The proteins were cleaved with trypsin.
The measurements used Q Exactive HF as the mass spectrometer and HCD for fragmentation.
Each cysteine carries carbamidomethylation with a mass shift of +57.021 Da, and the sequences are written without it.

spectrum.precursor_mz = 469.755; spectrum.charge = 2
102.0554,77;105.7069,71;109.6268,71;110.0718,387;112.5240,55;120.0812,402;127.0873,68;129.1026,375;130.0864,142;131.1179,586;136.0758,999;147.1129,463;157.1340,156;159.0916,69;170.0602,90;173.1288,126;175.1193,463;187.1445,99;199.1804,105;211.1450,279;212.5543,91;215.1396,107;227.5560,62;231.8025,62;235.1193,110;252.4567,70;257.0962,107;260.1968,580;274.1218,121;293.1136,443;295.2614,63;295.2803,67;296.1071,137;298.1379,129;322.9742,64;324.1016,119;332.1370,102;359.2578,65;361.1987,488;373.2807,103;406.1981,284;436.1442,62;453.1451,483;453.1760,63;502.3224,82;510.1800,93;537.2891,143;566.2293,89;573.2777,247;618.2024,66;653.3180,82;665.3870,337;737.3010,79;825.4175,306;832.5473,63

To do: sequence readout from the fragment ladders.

Neutral mass 937.495 Da (precursor m/z 469.755, 2+).

y ladder from the C-terminus, baseline water + proton = 19.018:
y1 147.1129: +128.0951 = K
y2 260.1968: +113.0839 = L/I
y3 373.2807: +113.0839 = L/I
y4 502.3224: +129.0417 = E
y5 665.3870: +163.0646 = Y
y6 825.4175: +160.0305 = C(+57.02)
From the last y ion up to MH+: 113.09 = L/I

The b series goes from the N-terminus, and its starting value is a proton (1.007):
b2 274.1218: +273.1145 = a gap (could be C(+57.02) + L/I, or S + W, in either order)
b4 566.2293: +292.1075 = a gap (could be E + Y, in either order)
How far from the last b ion to MH+ minus water? 354.26 = an unassigned stretch

The matching peptide is LCYEILK; 937.494 Da is its calculated mass. Telling L from I takes more than these masses.

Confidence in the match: near certain
Explained peaks: 136.08 immonium Y; 260.20 y(2); 453.15 int. CYE; 147.11 y(1); 129.10 y(1)-H2O; 665.39 y(5); 825.42 y(6); 406.20 int. YEI; 130.09 y(1)-NH3; 274.12 b(2); 373.28 y(3); 566.23 b(4); 502.32 y(4); 102.06 immonium E